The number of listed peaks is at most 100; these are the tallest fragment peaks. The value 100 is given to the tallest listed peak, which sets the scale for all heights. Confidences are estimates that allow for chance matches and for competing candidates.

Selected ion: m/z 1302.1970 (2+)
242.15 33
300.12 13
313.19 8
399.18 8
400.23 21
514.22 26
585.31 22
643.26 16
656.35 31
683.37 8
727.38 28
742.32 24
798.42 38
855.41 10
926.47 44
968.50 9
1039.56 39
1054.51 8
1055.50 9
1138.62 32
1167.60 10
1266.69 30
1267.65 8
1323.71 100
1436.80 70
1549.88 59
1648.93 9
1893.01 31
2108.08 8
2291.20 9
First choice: AGIAPSDVDEVILGQVLQAAAGQGPAR [99%]
Modifications: none
Elemental formula: C112H187N33O38
Share of listed intensity explained: 88%
Bonds covered: 16 of 26
Source protein: Acetyl-CoA acetyltransferase (CCNA_00544, A0A0H3C5Q0)
Protein positions: 41-67
Organism: Caulobacter vibrioides
Measured neutral mass: 2602.379 Da
Order not shown by the fragments: A1-I3, P5-V8, D9-E10, G22-Q23, G24-R27
Fragment matches: 242.15 (b3) | 300.12 (PSD internal) | 313.19 (b4) | 399.18 (PSDV internal) | 400.23 (y4) | 514.22 (PSDVD internal) | 585.31 (y6) | 656.35 (y7) | 727.38 (y8) | 798.42 (y9) | 926.47 (y10) | 1039.56 (y11) | 1054.51 (b11) | 1138.62 (y12) | 1167.60 (b12) | 1266.69 (y13) | 1323.71 (y14) | 1436.80 (y15) | 1549.88 (y16) | 1648.93 (y17) | 1893.01 (y19) | 2291.20 (y23)

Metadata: Organism: Caulobacter vibrioides. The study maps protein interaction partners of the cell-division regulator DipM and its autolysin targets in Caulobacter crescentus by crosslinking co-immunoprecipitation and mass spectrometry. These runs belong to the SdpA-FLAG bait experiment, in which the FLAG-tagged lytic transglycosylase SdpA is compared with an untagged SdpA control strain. The sample: strain: NA1000 derivative; material: cells; extract: anti-FLAG co-immunoprecipitation after formaldehyde crosslinking. Protease: trypsin. The peptide ions were fragmented by HCD; the mass spectrometer was Q Exactive Plus.